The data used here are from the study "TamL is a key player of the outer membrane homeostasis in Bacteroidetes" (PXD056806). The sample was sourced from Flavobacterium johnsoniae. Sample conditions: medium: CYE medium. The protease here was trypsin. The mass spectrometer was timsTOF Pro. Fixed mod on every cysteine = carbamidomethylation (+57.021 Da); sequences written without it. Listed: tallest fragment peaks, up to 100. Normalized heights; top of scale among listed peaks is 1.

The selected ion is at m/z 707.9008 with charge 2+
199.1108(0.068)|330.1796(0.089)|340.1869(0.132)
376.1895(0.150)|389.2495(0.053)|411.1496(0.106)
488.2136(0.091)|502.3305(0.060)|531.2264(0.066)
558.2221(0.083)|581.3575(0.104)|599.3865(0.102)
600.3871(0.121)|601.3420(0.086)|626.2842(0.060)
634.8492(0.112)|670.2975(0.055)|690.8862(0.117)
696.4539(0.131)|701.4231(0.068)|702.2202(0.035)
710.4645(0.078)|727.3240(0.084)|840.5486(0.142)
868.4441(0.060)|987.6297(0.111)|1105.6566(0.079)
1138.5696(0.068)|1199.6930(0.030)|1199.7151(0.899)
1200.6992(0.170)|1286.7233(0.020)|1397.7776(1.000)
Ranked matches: {"QSPDFLKPELLK": "very high, 99%"}
Modifications: none | Elemental formula: C66H107N15O19 | Calculated monoisotopic mass: 1413.7868 Da | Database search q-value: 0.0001 | Organism: Flavobacterium johnsoniae | Measured neutral mass: 1413.787 Da | Order not fixed by the main ion series: P3-D4, L6-K7, E9-L11
Explained peaks: 340.1869 internal PEL; 376.1895 internal DFL; 411.1496 b4-NH3; 502.3305 y4; 558.2221 b5-NH3; 581.3575 y5-H2O; 599.3865 y5; 634.8492 b11++; 840.5486 y7; 987.6297 y8; 1138.5696 b10-NH3; 1199.6930 y10; 1286.7233 y11